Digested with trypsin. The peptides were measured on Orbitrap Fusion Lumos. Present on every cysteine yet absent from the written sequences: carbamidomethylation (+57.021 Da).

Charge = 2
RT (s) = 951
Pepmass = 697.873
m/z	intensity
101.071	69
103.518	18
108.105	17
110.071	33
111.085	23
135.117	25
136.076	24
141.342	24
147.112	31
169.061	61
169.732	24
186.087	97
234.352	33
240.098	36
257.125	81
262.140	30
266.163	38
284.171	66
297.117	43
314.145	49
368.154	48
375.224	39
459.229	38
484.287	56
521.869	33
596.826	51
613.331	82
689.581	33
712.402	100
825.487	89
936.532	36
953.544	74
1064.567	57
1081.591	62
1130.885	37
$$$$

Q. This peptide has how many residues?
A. A total of 12 residues.

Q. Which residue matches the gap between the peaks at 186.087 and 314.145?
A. The gap amounts to 128.058; the matching residue is glutamine (Q) at residue mass 128.059.

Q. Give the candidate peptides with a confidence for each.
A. GQQQQLVESLHK 0.99

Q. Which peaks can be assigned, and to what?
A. imm. Q 101.071; imm. H 110.071; y1+ 147.112; b2-NH3+ 169.061; b2+ 186.087; internal-QQ 257.125; y2-H2O+ 266.163; y2+ 284.171; b3-NH3+ 297.117; b3+ 314.145; y4+ 484.287; y10-NH3++ 596.826; y5+ 613.331; y6+ 712.402; y7+ 825.487; y8+ 953.544; y9-NH3+ 1064.567; y9+ 1081.591

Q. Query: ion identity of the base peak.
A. m/z 712.402 = y6+; the last 6 residues (VESLHK), charge 1+.

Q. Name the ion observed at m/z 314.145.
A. Assignment for m/z 314.145: b3+, i.e. the first 3 residues (GQQ), charge 1+.